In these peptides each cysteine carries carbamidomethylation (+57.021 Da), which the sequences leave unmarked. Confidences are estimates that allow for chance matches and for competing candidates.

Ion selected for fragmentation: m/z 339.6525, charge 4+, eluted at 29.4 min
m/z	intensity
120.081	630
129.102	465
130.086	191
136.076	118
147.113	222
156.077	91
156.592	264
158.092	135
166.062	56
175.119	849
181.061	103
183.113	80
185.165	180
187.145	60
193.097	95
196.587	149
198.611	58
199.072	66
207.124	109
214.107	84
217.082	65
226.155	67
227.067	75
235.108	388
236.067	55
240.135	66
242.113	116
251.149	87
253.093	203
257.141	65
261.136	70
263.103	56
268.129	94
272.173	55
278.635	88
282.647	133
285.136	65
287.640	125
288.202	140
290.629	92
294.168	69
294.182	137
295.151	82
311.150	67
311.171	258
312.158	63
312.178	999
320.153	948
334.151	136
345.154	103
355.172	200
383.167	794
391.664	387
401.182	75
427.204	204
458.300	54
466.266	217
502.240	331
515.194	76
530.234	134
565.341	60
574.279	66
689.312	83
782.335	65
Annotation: {"175.119": "y1", "312.178": "y2", "156.592": "y2 2+", "427.204": "y3", "214.107": "y3 2+", "574.279": "y4", "287.640": "y4 2+", "345.154": "y5 2+", "227.067": "b2", "383.167": "b3", "530.234": "b4", "334.151": "b5 2+", "391.664": "b6 2+", "158.092": "y1-NH3", "294.168": "y2-H2O", "295.151": "y2-NH3", "278.635": "y4-H2O 2+", "199.072": "a2", "355.172": "a3", "502.240": "a4", "235.108": "int. DF-CO", "253.093": "int. HD", "257.141": "int. FH-CO", "263.103": "int. DF", "285.136": "int. FH", "120.081": "imm F"}
Best hit: (pyro)-QDRFHDFDHR
Certainty: 0.99
Next best: n/a
Molecular formula: C59H78N20O18; Theoretical neutral mass: 1354.5803 Da; Matched intensity: 56%; Backbone bonds with an ion: 8 of 9; Protein's organism: Homo sapiens; Precursor neutral mass: 1354.581 Da; Order not shown by the fragments: Q1-D2

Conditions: Biological source: Homo sapiens. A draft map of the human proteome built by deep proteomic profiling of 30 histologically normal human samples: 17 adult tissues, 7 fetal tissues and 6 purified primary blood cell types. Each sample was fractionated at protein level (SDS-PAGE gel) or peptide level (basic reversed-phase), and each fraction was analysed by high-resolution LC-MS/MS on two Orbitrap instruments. Experimental condition: clinical group: histologically normal; time: fetal; material: gut; extract: basic reversed-phase peptide fractionation; method: basic reversed-phase fractionation, LTQ Orbitrap Elite; fraction: 18. Digestion of the proteins employed trypsin. Fragmentation was done with HCD.